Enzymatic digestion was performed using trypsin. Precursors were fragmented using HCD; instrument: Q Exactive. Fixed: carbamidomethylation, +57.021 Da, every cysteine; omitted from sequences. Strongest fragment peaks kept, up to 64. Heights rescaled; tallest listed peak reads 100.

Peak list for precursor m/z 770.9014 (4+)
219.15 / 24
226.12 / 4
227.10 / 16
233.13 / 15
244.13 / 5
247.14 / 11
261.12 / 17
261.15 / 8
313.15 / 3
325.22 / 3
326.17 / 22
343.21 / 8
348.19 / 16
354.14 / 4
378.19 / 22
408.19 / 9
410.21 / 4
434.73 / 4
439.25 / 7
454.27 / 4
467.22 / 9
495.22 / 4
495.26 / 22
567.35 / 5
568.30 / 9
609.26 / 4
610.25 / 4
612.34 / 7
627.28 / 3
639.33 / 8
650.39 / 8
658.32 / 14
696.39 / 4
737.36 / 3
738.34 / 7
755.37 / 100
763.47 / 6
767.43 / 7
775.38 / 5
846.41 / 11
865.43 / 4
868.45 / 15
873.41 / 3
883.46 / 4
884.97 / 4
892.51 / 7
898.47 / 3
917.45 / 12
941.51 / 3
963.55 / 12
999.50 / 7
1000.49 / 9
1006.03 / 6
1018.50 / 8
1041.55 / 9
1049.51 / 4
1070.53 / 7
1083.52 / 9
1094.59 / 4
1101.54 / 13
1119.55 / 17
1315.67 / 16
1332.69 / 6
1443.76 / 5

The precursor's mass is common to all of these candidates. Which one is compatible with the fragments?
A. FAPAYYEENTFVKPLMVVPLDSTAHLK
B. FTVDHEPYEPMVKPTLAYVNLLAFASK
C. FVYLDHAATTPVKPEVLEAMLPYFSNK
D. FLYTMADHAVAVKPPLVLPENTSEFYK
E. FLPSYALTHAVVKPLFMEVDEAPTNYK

Select C (FVYLDHAATTPVKPEVLEAMLPYFSNK). Matches among the b and y ions: 0 for A, 2 for B, 24 for C, 1 for D and 1 for E.

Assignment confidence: 0.99
Marked peaks: a2 = 219.15; PE internal = 227.10; PY-CO internal = 233.13; y2-NH3 = 244.13; b2 = 247.14; PY internal = 261.12; y2 = 261.15; PVK internal = 325.22; PEV internal = 326.17; y3 = 348.19; y6^2 = 378.19; PYF internal = 408.19; b3 = 410.21; y7^2 = 434.73; PEVL internal = 439.25; VKPE internal = 454.27; PYFS internal = 495.22; y4 = 495.26; PEVLE internal = 568.30; PYFSN internal = 609.26; PEVLEA internal = 639.33; PVKPEV internal = 650.39; y5 = 658.32; y6-H2O = 737.36; y6-NH3 = 738.34; y6 = 755.37; b6 = 775.38; b7 = 846.41; y7 = 868.45; y15^2 = 883.46; b16^2 = 884.97; b8 = 917.45; b17^2 = 941.51; y8 = 999.50; b9-H2O = 1000.49; b18^2 = 1006.03; b9 = 1018.50; b19^2 = 1041.55; y9 = 1070.53; b10-H2O = 1101.54; b10 = 1119.55; b12 = 1315.67; b13 = 1443.76